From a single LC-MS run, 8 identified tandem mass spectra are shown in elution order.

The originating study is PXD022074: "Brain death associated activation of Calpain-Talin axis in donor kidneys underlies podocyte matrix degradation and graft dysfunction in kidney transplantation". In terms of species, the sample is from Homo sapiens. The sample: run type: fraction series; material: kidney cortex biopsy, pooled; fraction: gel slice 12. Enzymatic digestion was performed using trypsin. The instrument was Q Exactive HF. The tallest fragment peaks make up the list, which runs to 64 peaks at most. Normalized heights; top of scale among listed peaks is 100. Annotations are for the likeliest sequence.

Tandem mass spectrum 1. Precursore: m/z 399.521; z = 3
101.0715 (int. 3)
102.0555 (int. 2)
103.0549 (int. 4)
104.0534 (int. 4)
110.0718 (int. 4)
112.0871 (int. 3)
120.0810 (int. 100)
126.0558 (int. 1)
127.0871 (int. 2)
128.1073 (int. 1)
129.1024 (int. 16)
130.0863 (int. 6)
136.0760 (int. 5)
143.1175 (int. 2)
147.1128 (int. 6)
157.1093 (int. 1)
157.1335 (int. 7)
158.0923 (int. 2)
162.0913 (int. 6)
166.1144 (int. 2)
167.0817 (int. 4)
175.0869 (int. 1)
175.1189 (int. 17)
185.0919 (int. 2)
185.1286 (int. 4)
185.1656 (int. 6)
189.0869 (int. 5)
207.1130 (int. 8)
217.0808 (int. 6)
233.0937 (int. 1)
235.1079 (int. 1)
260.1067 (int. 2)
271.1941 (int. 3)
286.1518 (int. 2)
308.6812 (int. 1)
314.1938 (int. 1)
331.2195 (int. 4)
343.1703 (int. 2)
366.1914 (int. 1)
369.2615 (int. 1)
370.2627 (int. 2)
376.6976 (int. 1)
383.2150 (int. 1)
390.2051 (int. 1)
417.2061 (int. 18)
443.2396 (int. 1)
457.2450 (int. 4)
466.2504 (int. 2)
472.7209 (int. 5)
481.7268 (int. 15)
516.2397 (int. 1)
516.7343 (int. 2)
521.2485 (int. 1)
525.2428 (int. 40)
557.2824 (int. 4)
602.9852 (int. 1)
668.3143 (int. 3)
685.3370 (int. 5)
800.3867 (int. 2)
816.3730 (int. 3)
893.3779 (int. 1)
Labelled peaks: 175.1189: y1, 331.2195: y2, 166.1144: y2 2+, 417.2061: y6 2+, 481.7268: y7 2+, 525.2428: y8 2+, 235.1079: b2, 157.1093: y1-H2O, 158.0923: y1-NH3, 314.1938: y2-NH3, 443.2396: y3-NH3, 557.2824: y4-NH3, 685.3370: y5-NH3, 343.1703: y5-NH3 2+, 816.3730: y6-NH3, 472.7209: y7-H2O 2+, 516.2397: y8-H2O 2+, 516.7343: y8-NH3 2+, 207.1130: a2, 189.0869: internal-SE-CO, 217.0808: internal-SE, 260.1067: internal-MQ, 286.1518: internal-ER, 101.0715: imm. Q, 102.0555: imm. E, 104.0534: imm. M, 112.0871: imm. R-NH3, 120.0810: imm. F
Call: FSEMQNERR
Confidence in the match: almost certain, 99%
Monoisotopic mass: 1195.5404 Da
Bonds covered: 5 of 8
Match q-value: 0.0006
Taxon: Homo sapiens
Precursor neutral mass: 1195.541 Da

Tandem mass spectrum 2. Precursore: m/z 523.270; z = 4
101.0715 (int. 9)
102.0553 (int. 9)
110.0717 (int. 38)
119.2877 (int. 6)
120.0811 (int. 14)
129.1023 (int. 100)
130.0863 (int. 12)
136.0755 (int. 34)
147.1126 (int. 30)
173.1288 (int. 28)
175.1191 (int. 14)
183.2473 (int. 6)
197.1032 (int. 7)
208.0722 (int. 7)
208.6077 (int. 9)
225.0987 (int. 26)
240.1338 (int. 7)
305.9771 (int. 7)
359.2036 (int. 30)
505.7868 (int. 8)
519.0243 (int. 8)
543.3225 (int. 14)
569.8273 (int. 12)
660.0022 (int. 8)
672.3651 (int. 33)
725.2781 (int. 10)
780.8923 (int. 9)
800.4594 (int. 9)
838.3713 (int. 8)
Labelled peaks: 175.1191: y1, 359.2036: y3, 543.3225: y5, 672.3651: y6, 800.4594: y7, 780.8923: y13 2+, 173.1288: a2, 102.0553: imm. E, 110.0717: imm. H, 136.0755: imm. Y
Call: LSTVEHMTVYEKEAIPSR
Confidence in the match: highly likely, 90%
Monoisotopic mass: 2089.0514 Da
Bonds covered: 6 of 17
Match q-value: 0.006
Taxon: Homo sapiens
Precursor neutral mass: 2089.051 Da

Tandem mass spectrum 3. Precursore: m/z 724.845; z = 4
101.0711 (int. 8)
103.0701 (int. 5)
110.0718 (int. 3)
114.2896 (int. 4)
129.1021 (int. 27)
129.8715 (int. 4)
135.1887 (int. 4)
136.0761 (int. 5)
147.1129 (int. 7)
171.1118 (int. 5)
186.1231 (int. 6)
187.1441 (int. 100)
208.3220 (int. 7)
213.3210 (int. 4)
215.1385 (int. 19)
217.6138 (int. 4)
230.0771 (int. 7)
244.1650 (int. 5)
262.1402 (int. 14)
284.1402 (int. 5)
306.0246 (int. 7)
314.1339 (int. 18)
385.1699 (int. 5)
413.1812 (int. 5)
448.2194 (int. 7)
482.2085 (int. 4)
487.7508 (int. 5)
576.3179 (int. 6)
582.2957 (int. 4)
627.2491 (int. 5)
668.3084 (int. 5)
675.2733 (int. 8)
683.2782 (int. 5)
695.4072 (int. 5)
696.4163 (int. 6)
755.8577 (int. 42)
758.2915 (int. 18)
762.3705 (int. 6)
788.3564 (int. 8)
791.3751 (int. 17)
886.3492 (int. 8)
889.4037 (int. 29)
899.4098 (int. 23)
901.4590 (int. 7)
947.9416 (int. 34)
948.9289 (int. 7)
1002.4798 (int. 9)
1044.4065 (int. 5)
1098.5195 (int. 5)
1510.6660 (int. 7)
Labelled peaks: 147.1129: y1, 262.1402: y2, 448.2194: y3, 576.3179: y4, 762.3705: y6, 1098.5195: y9, 755.8577: y12 2+, 791.3751: y13 2+, 899.4098: y15 2+, 947.9416: y16 2+, 215.1385: b2, 889.4037: b8, 1002.4798: b9, 129.1021: y1-H2O, 187.1441: a2, 186.1231: internal-GK, 230.0771: internal-DN, 284.1402: internal-PW, 314.1339: internal-PTD, 385.1699: internal-PTDA, 413.1812: internal-PWE, 101.0711: imm. Q, 110.0718: imm. H
Call: TIDNMGKEIPTDAPWEAQHADKWDK
Confidence in the match: almost certain, 99%
Monoisotopic mass: 2895.3498 Da
Bonds covered: 12 of 24
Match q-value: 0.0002
Taxon: Homo sapiens
Precursor neutral mass: 2895.351 Da

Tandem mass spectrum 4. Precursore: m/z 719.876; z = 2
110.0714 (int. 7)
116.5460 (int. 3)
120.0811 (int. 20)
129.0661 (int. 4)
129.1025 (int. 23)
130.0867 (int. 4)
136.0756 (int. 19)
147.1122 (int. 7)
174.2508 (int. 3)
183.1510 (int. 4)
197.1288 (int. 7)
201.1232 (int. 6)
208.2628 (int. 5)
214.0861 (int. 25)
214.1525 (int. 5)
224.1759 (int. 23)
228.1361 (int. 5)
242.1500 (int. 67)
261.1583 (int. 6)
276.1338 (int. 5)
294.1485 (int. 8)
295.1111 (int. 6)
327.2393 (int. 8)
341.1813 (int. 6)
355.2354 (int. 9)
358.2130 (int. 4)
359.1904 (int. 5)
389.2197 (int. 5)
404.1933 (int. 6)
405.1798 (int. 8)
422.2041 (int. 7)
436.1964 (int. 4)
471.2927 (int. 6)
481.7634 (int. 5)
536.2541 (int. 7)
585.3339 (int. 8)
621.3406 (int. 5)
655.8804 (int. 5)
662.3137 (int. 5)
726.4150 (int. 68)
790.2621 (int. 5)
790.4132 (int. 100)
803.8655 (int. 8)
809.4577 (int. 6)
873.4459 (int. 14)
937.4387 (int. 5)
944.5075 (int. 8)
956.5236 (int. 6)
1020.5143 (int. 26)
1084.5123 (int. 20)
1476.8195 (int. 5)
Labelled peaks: 147.1122: y1, 294.1485: y2, 422.2041: y3, 790.4132: y7, 937.4387: y8, 1084.5123: y9, 129.0661: b2, 242.1500: b3, 355.2354: b4, 129.1025: y1-H2O, 130.0867: y1-NH3, 404.1933: y3-H2O, 405.1798: y3-NH3, 471.2927: y4-CH4SO, 726.4150: y7-CH4SO, 873.4459: y8-CH4SO, 1020.5143: y9-CH4SO, 214.1525: a3, 327.2393: a4, 261.1583: internal-IF, 295.1111: internal-FM[Oxidation], 120.0811: imm. F
Call: AGLIFM[Oxidation]PGTIQM[Oxidation]K
Confidence in the match: almost certain, 99%
Monoisotopic mass: 1437.7360 Da
Bonds covered: 8 of 12
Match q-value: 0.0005
Precursor neutral mass: 1437.737 Da

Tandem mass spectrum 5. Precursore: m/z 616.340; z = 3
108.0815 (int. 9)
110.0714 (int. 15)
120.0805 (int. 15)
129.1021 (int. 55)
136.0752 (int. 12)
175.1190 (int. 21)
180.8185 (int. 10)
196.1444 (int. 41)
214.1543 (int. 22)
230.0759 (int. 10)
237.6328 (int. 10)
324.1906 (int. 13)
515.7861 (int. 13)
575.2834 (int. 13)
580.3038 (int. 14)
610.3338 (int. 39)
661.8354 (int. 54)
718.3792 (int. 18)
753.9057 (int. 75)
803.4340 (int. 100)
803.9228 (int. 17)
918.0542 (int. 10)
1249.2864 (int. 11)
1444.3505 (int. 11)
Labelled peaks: 175.1190: y1, 575.2834: y4, 515.7861: y8 2+, 580.3038: y9 2+, 661.8354: y10 2+, 718.3792: y11 2+, 753.9057: y12 2+, 803.4340: y13 2+, 324.1906: b3-NH3, 214.1543: a2, 610.3338: prec-H2O 3+, 136.0752: imm. Y
Call: QLVAIYEVLKDDERR
Confidence in the match: almost certain, 99%
Monoisotopic mass: 1845.9949 Da
Bonds covered: 8 of 14
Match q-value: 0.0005
Taxon: Homo sapiens
Precursor neutral mass: 1845.998 Da

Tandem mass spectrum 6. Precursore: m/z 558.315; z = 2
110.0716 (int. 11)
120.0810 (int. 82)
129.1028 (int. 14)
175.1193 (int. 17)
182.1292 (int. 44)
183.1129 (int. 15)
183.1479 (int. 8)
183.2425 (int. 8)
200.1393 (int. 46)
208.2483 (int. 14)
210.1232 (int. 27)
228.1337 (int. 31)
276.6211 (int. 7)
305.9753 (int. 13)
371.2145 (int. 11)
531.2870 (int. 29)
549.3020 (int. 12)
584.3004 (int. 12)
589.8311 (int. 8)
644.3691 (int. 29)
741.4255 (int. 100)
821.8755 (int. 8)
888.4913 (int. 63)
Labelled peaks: 175.1193: y1, 531.2870: y4, 644.3691: y5, 741.4255: y6, 371.2145: y6 2+, 888.4913: y7, 228.1337: b2, 210.1232: b2-H2O, 200.1393: a2, 549.3020: prec-H2O 2+, 120.0810: imm. F
Call: QVFPLNLER
Confidence in the match: almost certain, 99%
Monoisotopic mass: 1114.6135 Da
Bonds covered: 5 of 8
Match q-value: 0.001
Taxon: Homo sapiens
Precursor neutral mass: 1114.615 Da

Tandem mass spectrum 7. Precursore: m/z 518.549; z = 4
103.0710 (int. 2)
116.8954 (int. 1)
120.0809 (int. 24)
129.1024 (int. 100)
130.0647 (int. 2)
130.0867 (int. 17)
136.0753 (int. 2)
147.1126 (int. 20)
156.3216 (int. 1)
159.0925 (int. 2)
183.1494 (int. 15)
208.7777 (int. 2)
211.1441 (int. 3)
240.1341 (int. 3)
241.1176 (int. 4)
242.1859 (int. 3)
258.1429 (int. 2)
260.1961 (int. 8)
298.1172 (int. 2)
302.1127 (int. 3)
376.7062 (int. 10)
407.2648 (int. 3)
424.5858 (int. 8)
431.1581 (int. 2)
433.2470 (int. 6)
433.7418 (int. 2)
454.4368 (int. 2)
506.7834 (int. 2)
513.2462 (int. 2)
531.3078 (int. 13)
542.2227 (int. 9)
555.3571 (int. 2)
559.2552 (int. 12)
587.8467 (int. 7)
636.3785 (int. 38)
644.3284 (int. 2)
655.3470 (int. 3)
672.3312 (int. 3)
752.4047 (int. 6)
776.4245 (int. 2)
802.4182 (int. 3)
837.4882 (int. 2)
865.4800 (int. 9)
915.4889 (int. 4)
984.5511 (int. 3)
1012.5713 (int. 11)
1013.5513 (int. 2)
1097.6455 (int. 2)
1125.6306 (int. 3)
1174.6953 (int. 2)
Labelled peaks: 147.1126: y1, 260.1961: y2, 407.2648: y3, 531.3078: y9 2+, 1174.6953: y10, 587.8467: y10 2+, 636.3785: y11 2+, 424.5858: y11 3+, 258.1429: b2, 559.2552: b4, 672.3312: b5, 776.4245: b13 2+, 129.1024: y1-H2O, 130.0867: y1-NH3, 242.1859: y2-H2O, 240.1341: b2-H2O, 241.1176: b2-NH3, 542.2227: b4-NH3, 183.1494: internal-PI-CO, 211.1441: internal-PI, 302.1127: internal-WD, 431.1581: internal-EWD, 120.0809: imm. F, 159.0925: imm. W
Call: KEWDLKPIADRAQIFLK
Confidence in the match: almost certain, 99%
Monoisotopic mass: 2070.1626 Da
Bonds covered: 10 of 16
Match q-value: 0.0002
Taxon: Homo sapiens
Precursor neutral mass: 2070.167 Da

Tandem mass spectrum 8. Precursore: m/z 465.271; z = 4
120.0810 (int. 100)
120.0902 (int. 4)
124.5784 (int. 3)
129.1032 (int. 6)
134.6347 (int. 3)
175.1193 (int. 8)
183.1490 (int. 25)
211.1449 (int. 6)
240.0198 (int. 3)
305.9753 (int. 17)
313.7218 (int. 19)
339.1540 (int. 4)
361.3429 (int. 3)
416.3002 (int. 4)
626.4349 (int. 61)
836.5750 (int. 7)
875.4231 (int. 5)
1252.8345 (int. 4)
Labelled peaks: 175.1193: y1, 416.3002: y3, 626.4349: y5, 313.7218: y5 2+, 836.5750: y7, 875.4231: b8, 183.1490: internal-PL-CO, 211.1449: internal-PL, 120.0810: imm. F
Call: FNDKLAEGFPLPLLKR
Confidence in the match: highly likely, 90%
Monoisotopic mass: 1857.0513 Da
Bonds covered: 5 of 15
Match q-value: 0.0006
Taxon: Homo sapiens
Precursor neutral mass: 1857.055 Da